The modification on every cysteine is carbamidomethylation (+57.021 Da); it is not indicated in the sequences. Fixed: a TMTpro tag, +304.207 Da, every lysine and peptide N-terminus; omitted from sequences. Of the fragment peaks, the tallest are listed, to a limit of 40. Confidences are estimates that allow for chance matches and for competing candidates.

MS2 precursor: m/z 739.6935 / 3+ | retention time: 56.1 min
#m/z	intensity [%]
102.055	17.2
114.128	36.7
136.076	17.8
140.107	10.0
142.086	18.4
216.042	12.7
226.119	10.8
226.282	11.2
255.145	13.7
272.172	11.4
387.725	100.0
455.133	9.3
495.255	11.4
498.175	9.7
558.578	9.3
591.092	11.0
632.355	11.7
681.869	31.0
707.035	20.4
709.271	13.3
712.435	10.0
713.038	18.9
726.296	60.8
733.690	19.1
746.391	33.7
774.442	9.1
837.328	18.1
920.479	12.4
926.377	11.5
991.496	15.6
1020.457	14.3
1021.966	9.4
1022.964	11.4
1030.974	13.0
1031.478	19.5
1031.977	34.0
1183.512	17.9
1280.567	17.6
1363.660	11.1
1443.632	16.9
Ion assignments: 102.055 E immonium; 136.076 Y immonium; 216.042 Y(ph) immonium; 255.145 y(2)-NH3; 272.172 y(2); 387.725 b(4)++; 455.133 int(PNY[+79.9663]); 498.175 y(3)-NH3; 681.869 b(10)++; 707.035 prec-H3PO4+++; 709.271 y(5)-NH3; 726.296 y(5); 733.690 prec-H2O+++; 746.391 b(11)++; 774.442 b(4); 837.328 y(6)-H2O; 920.479 b(5)-NH3; 926.377 y(7); 1183.512 y(10); 1280.567 y(11); 1443.632 y(12)
Interpretation: TRPDYPGSLAEPNY[+79.9663]PR [very high]
Modifications: phosphorylation on Y14; Formula: C89[13C]7H147N24[15N]2O32P; Calculated mass: 2216.0588 Da; Cleavages seen: 7 of 15; Protein: Transmembrane channel-like protein 5 (TMC5, Q6UXY8); Residues the ladder does not order: T1-D4, G7-L9, P12-Y14, P15-R16

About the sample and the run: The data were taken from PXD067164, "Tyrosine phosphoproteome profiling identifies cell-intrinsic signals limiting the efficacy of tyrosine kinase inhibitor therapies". The biological material was derived from Homo sapiens. Tyrosine phosphoproteome profiling of tyrosine kinase-driven non-small cell lung cancer cell lines that are tolerant or sensitive to genotype-matched kinase inhibitors (MET, ALK, EGFR), comparing basal and inhibitor-treated phosphotyrosine signaling. Each run is one TMTpro multiplex combining several cell lines and treatment conditions for one driver kinase. Conditions of this sample: material: cultured cancer cells; medium: RPMI-1640 with 10% FBS; extract: phosphotyrosine peptide immunoprecipitation then Fe-NTA enrichment. Proteins were subjected to digestion with trypsin. Spectra from Orbitrap Exploris 480, fragmentation method HCD.